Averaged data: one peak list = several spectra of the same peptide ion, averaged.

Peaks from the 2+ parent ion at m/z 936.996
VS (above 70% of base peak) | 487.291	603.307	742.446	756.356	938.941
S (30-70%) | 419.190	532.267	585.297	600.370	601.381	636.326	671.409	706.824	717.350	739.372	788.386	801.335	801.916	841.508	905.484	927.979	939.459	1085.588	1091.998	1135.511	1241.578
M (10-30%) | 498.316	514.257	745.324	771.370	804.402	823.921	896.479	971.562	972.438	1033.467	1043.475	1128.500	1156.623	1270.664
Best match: GTLM(ox)LANADEVAAIQALR
Certainty: 0.99
Modifications: oxidation on M4 | Chemical formula: C79H137N23O27S | Monoisotopic mass: 1871.9775 Da | Matched intensity: 55% | Order not shown by the fragments: G1-M4, D9-E10, Q15-R18
Assignments: 419.190 b4, 487.291 y4, 514.257 b5-H2O, 532.267 b5, 585.297 b6-H2O, 600.370 y5, 601.381 y5 iso1, 603.307 b6, 671.409 y6, 717.350 b7, 742.446 y7, 771.370 b8-NH3, 788.386 b8, 841.508 y8, 927.979 precursor-H2O(2+), 1085.588 y10, 1156.623 y11, 1270.664 y12

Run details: Organism(s): Zea mays. The fragments were produced by CID.